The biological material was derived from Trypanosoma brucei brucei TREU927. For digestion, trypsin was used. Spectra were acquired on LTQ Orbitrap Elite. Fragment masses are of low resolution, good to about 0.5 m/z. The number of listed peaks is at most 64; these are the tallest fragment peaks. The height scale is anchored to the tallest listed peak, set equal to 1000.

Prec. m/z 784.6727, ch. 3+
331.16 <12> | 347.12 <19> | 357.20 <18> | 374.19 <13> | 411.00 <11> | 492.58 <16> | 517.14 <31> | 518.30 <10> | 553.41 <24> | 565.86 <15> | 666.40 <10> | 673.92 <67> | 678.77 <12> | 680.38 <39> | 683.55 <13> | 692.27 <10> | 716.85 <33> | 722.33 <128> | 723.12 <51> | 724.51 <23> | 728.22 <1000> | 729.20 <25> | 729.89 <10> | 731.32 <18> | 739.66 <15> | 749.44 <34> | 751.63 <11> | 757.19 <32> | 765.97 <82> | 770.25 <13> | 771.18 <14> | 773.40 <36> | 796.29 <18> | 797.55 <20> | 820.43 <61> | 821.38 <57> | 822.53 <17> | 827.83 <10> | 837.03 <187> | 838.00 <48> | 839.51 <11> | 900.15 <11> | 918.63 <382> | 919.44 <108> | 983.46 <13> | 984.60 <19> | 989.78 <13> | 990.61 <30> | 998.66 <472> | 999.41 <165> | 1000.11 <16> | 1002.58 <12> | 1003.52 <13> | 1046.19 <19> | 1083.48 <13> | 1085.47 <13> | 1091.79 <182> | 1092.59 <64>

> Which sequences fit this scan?
GLWC(+57.02)YNPDTDKYDC(+57.02)FIER - very high

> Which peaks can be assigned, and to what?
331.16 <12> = n/a | 347.12 <19> = n/a | 357.20 <18> = n/a | 374.19 <13> = n/a | 411.00 <11> = n/a | 492.58 <16> = n/a | 517.14 <31> = b4 | 518.30 <10> = b4+i | 553.41 <24> = n/a | 565.86 <15> = n/a | 666.40 <10> = n/a | 673.92 <67> = y10^2 | 678.77 <12> = n/a | 680.38 <39> = b5 | 683.55 <13> = n/a | 692.27 <10> = n/a | 716.85 <33> = n/a | 722.33 <128> = y11-H2O^2 or y16-H2O^3 | 723.12 <51> = n/a | 724.51 <23> = y5 | 728.22 <1000> = y16^3 | 729.20 <25> = n/a | 729.89 <10> = n/a | 731.32 <18> = n/a | 739.66 <15> = n/a | 749.44 <34> = n/a | 751.63 <11> = n/a | 757.19 <32> = n/a | 765.97 <82> = y17^3 | 770.25 <13> = n/a | 771.18 <14> = n/a | 773.40 <36> = n/a | 796.29 <18> = n/a | 797.55 <20> = n/a | 820.43 <61> = n/a | 821.38 <57> = n/a | 822.53 <17> = n/a | 827.83 <10> = n/a | 837.03 <187> = y13^2 | 838.00 <48> = n/a | 839.51 <11> = n/a | 900.15 <11> = n/a | 918.63 <382> = y14^2 | 919.44 <108> = n/a | 983.46 <13> = n/a | 984.60 <19> = n/a | 989.78 <13> = n/a | 990.61 <30> = n/a | 998.66 <472> = y15^2 | 999.41 <165> = n/a | 1000.11 <16> = n/a | 1002.58 <12> = n/a | 1003.52 <13> = n/a | 1046.19 <19> = n/a | 1083.48 <13> = n/a | 1085.47 <13> = n/a | 1091.79 <182> = y16^2 | 1092.59 <64> = n/a

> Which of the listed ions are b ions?
b4 and b5.